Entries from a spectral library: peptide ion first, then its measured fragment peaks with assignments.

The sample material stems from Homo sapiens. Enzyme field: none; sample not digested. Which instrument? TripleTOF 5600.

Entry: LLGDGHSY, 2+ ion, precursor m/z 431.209
[86.100,33.33]
[110.074,6.81] <imm(H)>
[167.090,1.85]
[167.097,3.29]
[178.137,1.38]
[182.082,1.38] <y1>
[195.086,5.15]
[195.094,2.77]
[199.180,41.97] <a2>
[199.198,1.42]
[225.095,2.61]
[227.172,6.59] <b2>
[227.179,12.42]
[282.117,1.93] <GHS internal>
[321.130,2.48]
[339.139,15.32]
[367.135,16.41] <GDGH internal>
[388.158,3.37]
[388.165,4.20] <y3-18>
[406.168,4.24] <y3>
[406.182,1.79]
[406.190,1.85]
[409.144,2.32]
[426.158,1.92]
[426.170,3.74]
[426.184,1.87]
[428.146,1.82]
[428.160,2.31]
[436.150,3.43]
[436.158,1.94]
[445.185,2.34] <y4-18>
[452.214,2.30]
[452.229,2.69]
[454.152,3.48]
[454.164,5.73]
[454.175,4.60]
[454.186,2.30]
[463.186,3.89]
[463.195,5.31] <y4>
[463.207,1.49]
[480.216,4.29]
[527.218,2.07]
[529.192,1.60]
[567.246,3.34]
[578.201,2.08]
[578.214,2.94] <y5>
[578.228,2.14]
[617.218,9.37]
[617.230,13.70] <y6-18>
[617.248,4.27]
[619.201,2.28]
[635.209,10.49]
[635.234,100.00]
[635.249,30.59] <y6>
[641.239,1.34]
[697.257,1.99]
[697.350,2.01]
[730.276,1.89]
[730.305,7.82] <y7-18>
[748.320,26.81] <y7>
[748.348,5.96]
[861.335,5.47]
[861.391,8.01]
[861.412,16.72]
Chance of being right: 99%

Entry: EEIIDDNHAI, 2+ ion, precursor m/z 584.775
[86.101,100.00]
[102.061,11.63]
[110.071,10.58] <imm(H)>
[167.091,10.57]
[195.075,13.59]
[195.082,9.18]
[199.183,12.30]
[209.107,9.02]
[213.085,10.24]
[231.098,44.09] <a2>
[241.081,30.71] <b2-18>
[241.090,11.02]
[252.107,14.51]
[259.083,10.28]
[259.090,55.66] <b2>
[259.096,32.32]
[259.103,18.02]
[259.116,8.47]
[326.172,20.86]
[340.193,13.64] <y3>
[340.209,9.69]
[350.116,9.28]
[354.163,25.51] <b3-18>
[367.135,9.54] <DNH internal>
[372.181,13.78] <b3>
[454.166,20.83]
[454.173,10.27]
[454.242,12.51] <y4>
[461.207,12.36]
[482.154,10.11]
[482.168,24.07]
[536.171,8.28]
[553.188,13.44]
[553.202,13.33]
[553.208,11.02]
[553.228,16.06]
[567.236,11.35]
[567.252,9.06]
[567.273,8.62]
[569.257,10.90]
[569.266,31.25] <y5>
[595.247,15.05]
[666.273,19.35] <y6-18>
[666.296,12.74]
[684.272,15.67]
[684.284,64.31]
[684.291,62.01] <y6>
[684.311,28.74]
[684.327,8.81]
[708.328,13.53]
[762.326,9.45]
[797.356,28.10]
[797.367,46.63]
[797.376,30.20] <y7>
[797.391,21.25]
[797.398,18.52]
[797.410,9.26]
[910.428,14.72]
[910.445,24.78]
[910.460,12.57] <y8>
[910.470,10.06]
[1168.549,13.65] <precursor>
[1168.567,8.33]
[1573.524,9.56]
Chance of being right: 99%

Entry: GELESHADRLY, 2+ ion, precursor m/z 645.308
[70.086,2.55]
[86.101,5.27]
[110.074,2.59] <imm(H)>
[129.104,4.19]
[159.081,3.31]
[187.072,5.79] <b2>
[197.113,2.97]
[225.104,2.72]
[245.131,2.33]
[300.150,3.26] <b3>
[336.125,3.55]
[365.229,2.15]
[387.699,2.90] <y6^2+>
[419.712,2.20]
[422.194,2.20]
[429.270,2.21]
[431.268,2.94]
[439.226,4.57]
[445.177,2.76]
[451.266,10.43] <y3>
[487.236,2.25]
[496.245,3.77]
[498.221,3.02] <b9^2+>
[515.240,3.80]
[524.244,2.28]
[532.757,2.29]
[534.282,2.96]
[537.751,3.12]
[550.265,3.00]
[599.312,2.35]
[621.313,2.24]
[624.372,2.25]
[627.358,2.37]
[637.328,16.03] <y5>
[649.268,2.39]
[651.299,3.98]
[653.284,2.39] <b6>
[657.349,2.17]
[690.516,2.38]
[697.303,2.43]
[709.398,2.42]
[726.405,2.28]
[769.389,2.49]
[774.382,13.88] <y6>
[809.380,3.69]
[834.439,2.54]
[837.521,2.54]
[861.408,26.37] <y7>
[972.427,4.43]
[990.468,12.46] <y8>
[995.556,8.02]
[1080.527,4.36]
[1089.517,2.75]
[1103.564,14.23] <y9>
[1126.533,4.64]
[1214.564,2.85] <y10-18>
[1271.541,3.28]
[1289.324,2.92]
[1289.606,100.00] <precursor>
[1334.237,2.95]
[1361.667,3.46]
[1408.782,3.02]
[1661.629,3.22]
[2241.222,2.24]
Chance of being right: 99%

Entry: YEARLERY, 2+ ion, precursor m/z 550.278
[136.076,4.06] <imm(Y)>
[240.132,1.03]
[265.116,1.28] <a2>
[293.114,2.11] <b2>
[322.698,3.29]
[404.225,6.90] <y6^2+>
[460.245,1.05]
[469.259,1.03]
[580.302,1.11] <y4>
[627.346,1.15]
[644.363,1.45]
[675.347,1.48]
[756.393,1.23]
[790.419,3.14] <y6-17>
[790.460,1.21]
[807.462,1.37] <y6>
[901.446,1.76] <b7-17>
[917.576,1.00]
[918.482,1.50] <b7>
[919.462,1.67] <y7-17>
[933.422,1.30]
[936.487,35.11] <y7>
[936.545,1.02]
[1005.438,1.18]
[1027.488,1.40]
[1039.516,1.81]
[1040.494,1.16]
[1063.444,1.22]
[1082.516,1.44]
[1082.543,1.08]
[1099.442,1.09]
[1099.551,100.00] <precursor>
[1099.609,1.16]
[1203.729,1.14]
Chance of being right: 98%